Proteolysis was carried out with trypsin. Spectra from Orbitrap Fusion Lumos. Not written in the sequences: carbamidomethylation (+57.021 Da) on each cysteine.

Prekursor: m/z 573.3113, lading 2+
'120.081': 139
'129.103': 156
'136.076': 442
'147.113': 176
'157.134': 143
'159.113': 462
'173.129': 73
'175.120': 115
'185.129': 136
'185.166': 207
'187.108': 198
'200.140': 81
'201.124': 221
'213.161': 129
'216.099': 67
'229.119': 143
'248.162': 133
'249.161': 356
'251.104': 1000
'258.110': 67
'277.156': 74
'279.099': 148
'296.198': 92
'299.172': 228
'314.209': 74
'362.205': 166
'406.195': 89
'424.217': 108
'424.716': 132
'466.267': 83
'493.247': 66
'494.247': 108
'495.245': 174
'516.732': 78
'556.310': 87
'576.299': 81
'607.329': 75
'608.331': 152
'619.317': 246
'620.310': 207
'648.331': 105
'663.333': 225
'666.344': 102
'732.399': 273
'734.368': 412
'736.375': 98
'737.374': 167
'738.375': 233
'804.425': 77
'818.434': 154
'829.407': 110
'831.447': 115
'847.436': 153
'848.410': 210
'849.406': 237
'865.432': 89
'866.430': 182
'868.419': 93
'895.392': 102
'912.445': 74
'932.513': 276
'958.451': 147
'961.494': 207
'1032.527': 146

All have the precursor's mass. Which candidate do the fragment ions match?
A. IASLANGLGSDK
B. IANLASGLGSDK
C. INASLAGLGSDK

The answer is B.

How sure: 90%
Explained peaks:
ion	m/z
y1-H2O	129.103
y1	147.113
a2	157.134
b2	185.129
b3	299.172
y4	406.195
b5-NH3	466.267
y6	576.299
y7	663.333
y8	734.368
y10	961.494
y11	1032.527